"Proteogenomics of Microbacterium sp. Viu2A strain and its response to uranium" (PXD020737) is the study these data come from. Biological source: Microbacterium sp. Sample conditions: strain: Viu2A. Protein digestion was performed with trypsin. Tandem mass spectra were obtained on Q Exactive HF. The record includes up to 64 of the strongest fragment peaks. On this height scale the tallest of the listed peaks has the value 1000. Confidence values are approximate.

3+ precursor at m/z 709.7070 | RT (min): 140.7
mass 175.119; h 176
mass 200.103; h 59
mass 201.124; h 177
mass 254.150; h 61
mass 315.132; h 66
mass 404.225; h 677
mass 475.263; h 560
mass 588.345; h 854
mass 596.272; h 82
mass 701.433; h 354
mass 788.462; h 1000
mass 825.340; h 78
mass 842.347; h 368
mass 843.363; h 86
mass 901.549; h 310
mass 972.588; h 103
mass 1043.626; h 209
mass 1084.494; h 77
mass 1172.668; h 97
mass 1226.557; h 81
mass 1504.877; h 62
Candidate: QADLNANDIEAAISIIAGTAR
P(correct): 0.99
Competing matches: none close
Modified residues: none; Mass error: +1.1 ppm; Explained intensity: 90%; Protein match: 50S ribosomal protein L11 (rplK, A0ACD4B4N3); Position in protein: 115-135; Stretches of unproven order: Q1-A2, L4-I9, G18-A20
Fragment annotation: y8 (788.462), y6 (588.345), y4 (404.225), y5 (475.263), y7 (701.433), y9 (901.549), y11 (1043.626), internal IS (201.124), y1 (175.119), y10 (972.588), y12 (1172.668), b6-NH3 (596.272), b12 (1226.557), b8-NH3 (825.340), b10 (1084.494), b3 (315.132), b2 (200.103)